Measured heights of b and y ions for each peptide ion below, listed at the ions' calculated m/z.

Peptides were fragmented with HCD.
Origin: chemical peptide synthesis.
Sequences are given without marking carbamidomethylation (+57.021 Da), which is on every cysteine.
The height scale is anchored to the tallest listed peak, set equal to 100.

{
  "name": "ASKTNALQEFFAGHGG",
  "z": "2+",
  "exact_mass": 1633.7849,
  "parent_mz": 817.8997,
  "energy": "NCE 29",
  "mz": [159.076,270.120,287.171,327.141,388.219,398.178,502.262,545.247,573.299,686.383,692.315,821.358,1062.500,1133.537,1348.628],
  "i": [17,100,47,76,52,57,26,56,33,36,51,50,45,27,43],
  "ann": ["b2","y3","b3","y4","b4","y5","b5","y6","b6","b7","y7","y8","y10","y11","y13"]
}

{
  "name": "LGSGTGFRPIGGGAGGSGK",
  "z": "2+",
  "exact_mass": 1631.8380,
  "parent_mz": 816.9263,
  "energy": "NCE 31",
  "mz": [147.113,171.113,291.166,348.188,405.209,476.246,507.278,533.268,647.311,688.357,731.873,760.384,760.395,776.405,857.448,986.542,1043.563,1217.639,1228.643,1285.665,1342.686,1429.718,1486.740],
  "i": [17,10,17,14,30,11,100,8,19,18,23,42,42,26,25,19,7,14,22,15,9,15,11],
  "ann": ["y1","b2","y3","y4","y5","y6","y12 2+","y7","y9","y16 2+","y17 2+","y18 2+","y10","b8","y11","b10","b11","y14","b14","b15","b16","b17","b18"]
}

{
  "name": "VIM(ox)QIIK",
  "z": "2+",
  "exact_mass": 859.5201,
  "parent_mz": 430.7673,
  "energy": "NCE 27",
  "mz": [147.113,213.160,260.197,324.691,360.195,373.281,381.233,488.254,501.340,601.338,648.375,714.422,761.459],
  "i": [14,17,8,1,4,4,22,5,9,5,100,1,36],
  "ann": ["y1","b2","y2","y5 2+","b3","y3","y6 2+","b4","y4","b5","y5","b6","y6"]
}

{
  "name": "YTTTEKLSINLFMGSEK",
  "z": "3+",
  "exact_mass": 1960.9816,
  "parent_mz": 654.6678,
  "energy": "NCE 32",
  "mz": [147.113,265.118,276.155,363.187,420.209,551.249,576.301,683.874,698.318,748.395,798.919,811.402,849.443,899.966,924.467,925.445,1038.529,1125.561,1151.594,1238.645,1366.740],
  "i": [24,53,6,13,53,75,3,21,100,18,16,40,69,33,20,63,13,50,12,24,5],
  "ann": ["y1","b2","y2","y3","y4","y5","b10 2+","y12 2+","y6","y13 2+","y14 2+","y7","y15 2+","y16 2+","b8","y8","y9","y10","b10","y11","y12"]
}

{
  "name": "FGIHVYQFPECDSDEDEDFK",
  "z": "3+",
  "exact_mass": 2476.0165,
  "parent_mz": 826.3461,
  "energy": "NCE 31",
  "mz": [147.113,294.181,409.208,423.219,455.240,538.251,545.279,554.309,653.278,717.372,743.270,782.320,816.804,845.430,897.347,984.379,992.499,1099.406,1218.594,1259.437,1388.479,1485.532],
  "i": [27,54,24,14,23,24,3,49,24,32,69,26,12,96,25,53,100,46,14,56,23,34],
  "ann": ["y1","y2","y3","b7 2+","b4","y4","b9 2+","b5","y5","b6","y12 2+","y6","y13 2+","b7","y7","y8","b8","y9","b10","y10","y11","y12"]
}

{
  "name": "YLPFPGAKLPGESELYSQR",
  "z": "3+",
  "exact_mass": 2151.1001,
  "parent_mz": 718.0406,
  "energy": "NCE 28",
  "mz": [175.119,277.155,303.178,333.682,374.207,390.210,441.719,494.287,521.276,553.273,583.278,618.329,639.820,666.357,703.867,739.386,743.882,767.897,795.400,816.423,882.432,889.957,938.484,987.566,1011.474,1068.496,1165.548,1278.632,1406.727,1631.839],
  "i": [1,14,1,1,3,4,1,1,1,8,6,1,1,5,1,1,1,3,2,100,3,7,34,1,1,1,16,3,1,1],
  "ann": ["y1","b2","y2","y5 2+","b3","y3","y7 2+","b9 2+","b4","y4","y10 2+","b5","y11 2+","y5","y12 2+","y13 2+","b14 2+","y14 2+","y6","y15 2+","y7","y16 2+","y17 2+","b9","y8","y9","y10","y11","y12","y15"]
}

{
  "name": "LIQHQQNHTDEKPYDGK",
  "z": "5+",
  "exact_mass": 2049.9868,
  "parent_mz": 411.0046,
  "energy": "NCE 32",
  "mz": [147.113,204.134,227.175,290.142,319.161,397.188,418.711,476.225,482.225,526.748,566.261,579.277,595.278,951.442],
  "i": [20,81,10,49,36,7,11,6,31,14,34,100,11,6],
  "ann": ["y1","y2","b2","y5 2+","y3","y10 3+","y7 2+","y8 2+","y4","y9 2+","y14 3+","y5","y10 2+","y8"]
}

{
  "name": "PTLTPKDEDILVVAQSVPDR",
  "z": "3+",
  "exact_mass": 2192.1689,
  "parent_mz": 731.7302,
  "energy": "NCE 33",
  "mz": [175.119,199.108,290.146,351.182,387.199,413.239,486.267,499.245,555.787,573.299,612.330,661.864,701.358,772.395,871.463,882.457,970.532,997.484,1083.616,1110.568,1223.652,1322.720],
  "i": [34,8,3,3,54,23,26,20,31,57,27,7,66,100,75,9,37,32,7,60,34,13],
  "ann": ["y1","b2","y2","y6 2+","y3","b4","y4","b9 2+","b10 2+","y5","b11 2+","b12 2+","y6","y7","y8","b8","y9","b9","y10","b10","b11","b12"]
}

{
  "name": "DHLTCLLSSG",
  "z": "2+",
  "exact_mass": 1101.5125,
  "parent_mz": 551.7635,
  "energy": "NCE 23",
  "mz": [163.071,250.103,253.093,363.187,366.177,370.673,427.215,467.225,470.731,476.271,514.247,627.255,636.302,740.340,853.424,940.456],
  "i": [77,71,6,10,6,21,45,7,37,3,4,19,1,76,100,42],
  "ann": ["y2","y3","b2","y4","b3","b6 2+","b7 2+","b4","b8 2+","y5","b9 2+","b5","y6","b6","b7","b8"]
}

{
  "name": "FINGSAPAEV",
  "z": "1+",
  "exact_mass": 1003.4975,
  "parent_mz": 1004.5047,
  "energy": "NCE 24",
  "mz": [247.129,415.219,486.256,590.293,744.352,758.383],
  "i": [7,100,16,34,11,11],
  "ann": ["y2","y4","y5","b6","y8","b8"]
}